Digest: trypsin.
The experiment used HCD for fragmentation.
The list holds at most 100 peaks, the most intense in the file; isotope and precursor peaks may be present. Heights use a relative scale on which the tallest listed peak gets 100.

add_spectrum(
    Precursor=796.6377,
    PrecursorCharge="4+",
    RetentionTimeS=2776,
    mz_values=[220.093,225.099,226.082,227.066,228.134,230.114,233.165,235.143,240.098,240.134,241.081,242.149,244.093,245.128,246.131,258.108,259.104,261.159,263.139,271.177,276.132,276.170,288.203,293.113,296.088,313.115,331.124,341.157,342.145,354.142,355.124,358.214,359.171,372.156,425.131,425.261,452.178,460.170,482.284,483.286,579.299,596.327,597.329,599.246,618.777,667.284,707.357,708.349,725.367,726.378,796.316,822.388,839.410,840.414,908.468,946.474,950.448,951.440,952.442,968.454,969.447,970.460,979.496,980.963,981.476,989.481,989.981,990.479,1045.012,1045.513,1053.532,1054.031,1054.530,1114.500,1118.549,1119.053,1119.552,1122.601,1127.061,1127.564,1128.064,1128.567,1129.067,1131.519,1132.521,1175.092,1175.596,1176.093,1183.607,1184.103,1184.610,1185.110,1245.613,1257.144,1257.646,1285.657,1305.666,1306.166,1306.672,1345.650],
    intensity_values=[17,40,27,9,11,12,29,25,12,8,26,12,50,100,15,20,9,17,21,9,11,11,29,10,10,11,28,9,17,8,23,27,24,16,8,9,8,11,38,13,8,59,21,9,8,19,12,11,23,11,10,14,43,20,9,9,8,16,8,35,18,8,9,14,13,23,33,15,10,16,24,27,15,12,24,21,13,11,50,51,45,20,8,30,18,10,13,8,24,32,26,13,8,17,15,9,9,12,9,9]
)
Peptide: SDQENPFIFKSNRFQTLYENENGHIR
Probability: 99%
Modified residues: none
Precursor mass error: +1.5 ppm
Matched intensity: 74%
Bonds covered: 17 of 25
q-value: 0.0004
Precursor neutral mass: 3182.522 Da
Order taken from the database: S1-Q3, S11-Q15, T16-L17, I25-R26
Peak identities:
  288.203 y2
  425.261 y3
  482.284 y4
  596.327 y5
  725.367 y6
  839.410 y7
  968.454 y8
  1131.519 y9
  1345.650 y11
  989.481 y16^2
  1053.532 y17^2
  1127.061 y18^2
  1183.607 y19^2
  1257.144 y20^2
  1305.666 y21^2
  331.124 b3
  460.170 b4
  271.177 y2-17
  579.299 y5-17
  707.357 y6-18
  708.349 y6-17
  822.388 y7-17
  950.448 y8-18
  1114.500 y9-17
  980.963 y16-17^2
  1045.012 y17-17^2
  1118.549 y18-17^2
  1175.092 y19-17^2
  313.115 b3-18
  230.114 QT internal
  233.165 FI-28 internal
  240.098 QE-18 internal
  244.093 DQ internal
  245.128 PF internal
  258.108 QE internal
  261.159 FI internal
  276.132 FQ internal
  276.170 FK internal
  293.113 YE internal
  358.214 PFI internal
  359.171 NPF internal
  246.131 PF internal 13C
  483.286 y4 13C
  597.329 y5 13C
  840.414 y7 13C
  989.981 y16^2 13C
  990.479 y16^2 13C2
  1045.513 y17-17^2 13C
  1054.031 y17^2 13C
  1054.530 y17^2 13C2
  1119.053 y18-17^2 13C
  1119.552 y18-17^2 13C2
  1127.564 y18^2 13C
  1128.064 y18^2 13C2
  1128.567 y18^2 13C3
  1132.521 y9 13C
  1175.596 y19-17^2 13C
  1176.093 y19-17^2 13C2
  1184.103 y19^2 13C
  1184.610 y19^2 13C2
  1185.110 y19^2 13C3
  1257.646 y20^2 13C
  1306.166 y21^2 13C
  1306.672 y21^2 13C2